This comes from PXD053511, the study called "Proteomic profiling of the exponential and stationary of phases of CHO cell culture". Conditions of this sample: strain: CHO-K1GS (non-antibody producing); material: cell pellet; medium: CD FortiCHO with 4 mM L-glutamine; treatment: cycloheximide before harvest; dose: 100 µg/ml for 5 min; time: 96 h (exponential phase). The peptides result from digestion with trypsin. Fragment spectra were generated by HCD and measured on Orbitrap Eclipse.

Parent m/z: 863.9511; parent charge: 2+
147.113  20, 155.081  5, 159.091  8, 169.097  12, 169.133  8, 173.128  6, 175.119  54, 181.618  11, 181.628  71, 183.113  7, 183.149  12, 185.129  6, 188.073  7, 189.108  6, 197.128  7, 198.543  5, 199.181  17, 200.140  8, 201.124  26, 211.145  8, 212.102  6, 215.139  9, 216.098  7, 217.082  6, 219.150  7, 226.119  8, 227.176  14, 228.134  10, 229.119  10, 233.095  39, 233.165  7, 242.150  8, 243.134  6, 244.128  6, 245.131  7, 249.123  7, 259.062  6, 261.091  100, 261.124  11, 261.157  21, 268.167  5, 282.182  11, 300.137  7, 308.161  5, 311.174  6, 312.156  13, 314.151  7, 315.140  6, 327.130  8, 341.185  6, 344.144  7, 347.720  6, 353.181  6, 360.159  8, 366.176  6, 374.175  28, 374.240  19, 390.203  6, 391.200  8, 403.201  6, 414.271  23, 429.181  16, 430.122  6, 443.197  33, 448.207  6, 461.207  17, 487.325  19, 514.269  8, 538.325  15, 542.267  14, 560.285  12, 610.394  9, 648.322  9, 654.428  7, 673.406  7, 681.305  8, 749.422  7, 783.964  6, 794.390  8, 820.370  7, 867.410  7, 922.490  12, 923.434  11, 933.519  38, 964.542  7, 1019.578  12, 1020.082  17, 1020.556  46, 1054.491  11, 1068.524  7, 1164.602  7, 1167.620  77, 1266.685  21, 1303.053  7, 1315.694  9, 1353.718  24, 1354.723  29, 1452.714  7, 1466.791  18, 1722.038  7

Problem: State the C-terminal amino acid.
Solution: Lysine, symbol K.

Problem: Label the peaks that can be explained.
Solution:
147.113: y1
261.157: y2
374.240: y3
487.325: y4
673.406: y5
933.519: y7
1020.556: y8
1167.620: y9
1266.685: y10
1353.718: y11
1466.791: y12
261.091: b2
374.175: b3
461.207: b4
1054.491: b9
244.128: y2-NH3
443.197: b4-H2O
542.267: b5-H2O
233.095: a2
173.128: int(LS-CO)
183.113: int(LS-H2O)
199.181: int(LI-CO)
200.140: int(IN-CO)
201.124: int(LS)
215.139: int(EL-CO)
227.176: int(LI)
228.134: int(IN)
243.134: int(EL)
261.124: int(PY)
560.285: int(PYWL)
159.091: imm. W
1354.723: y11 isotope

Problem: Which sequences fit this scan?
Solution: MELSVFSPYWLINK (confidence 99%)

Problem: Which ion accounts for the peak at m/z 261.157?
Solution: m/z 261.157 is identified as y2, representing the last 2 residues (NK), charge 1+.

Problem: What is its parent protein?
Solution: Vacuolar protein sorting 13C (A0A8C2M076), residues 2753 to 2766; the same sequence is also encoded elsewhere (other genes: 2).

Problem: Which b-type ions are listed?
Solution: b2, b3, b4 and b9.